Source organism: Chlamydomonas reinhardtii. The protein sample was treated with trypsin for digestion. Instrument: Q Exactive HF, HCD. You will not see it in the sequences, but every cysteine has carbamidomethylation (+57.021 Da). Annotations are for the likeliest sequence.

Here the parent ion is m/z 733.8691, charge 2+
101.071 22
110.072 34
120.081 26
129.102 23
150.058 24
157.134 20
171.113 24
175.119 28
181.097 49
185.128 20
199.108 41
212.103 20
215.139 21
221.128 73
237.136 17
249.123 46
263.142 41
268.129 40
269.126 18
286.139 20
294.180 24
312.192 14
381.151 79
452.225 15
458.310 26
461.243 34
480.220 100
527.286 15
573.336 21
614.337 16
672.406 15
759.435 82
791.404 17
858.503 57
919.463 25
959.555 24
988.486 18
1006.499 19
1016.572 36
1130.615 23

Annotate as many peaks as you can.
y1 +M = 150.058, y2 +L = 263.142, y4 +PT = 461.243, b3 +NEH = 381.151, b4 +V = 480.220, b7 +PTL = 791.404, b8 +Q = 919.463, b9 +S = 1006.499, b9-H2O = 988.486, a4 = 452.225, int. SPT-H2O = 268.129, int. SPT = 286.139, int. PTL-H2O = 294.180, int. PTL = 312.192, int. PTLQS = 527.286, immonium Q = 101.071, immonium H = 110.072

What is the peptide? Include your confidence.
{"NEHVPTLQSPTLM": 0.99}

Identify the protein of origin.
Dynein, 78 kDa intermediate chain, flagellar outer arm (ODA9, Q39578), residues 245 to 257; number of other genes with the same peptide: 1.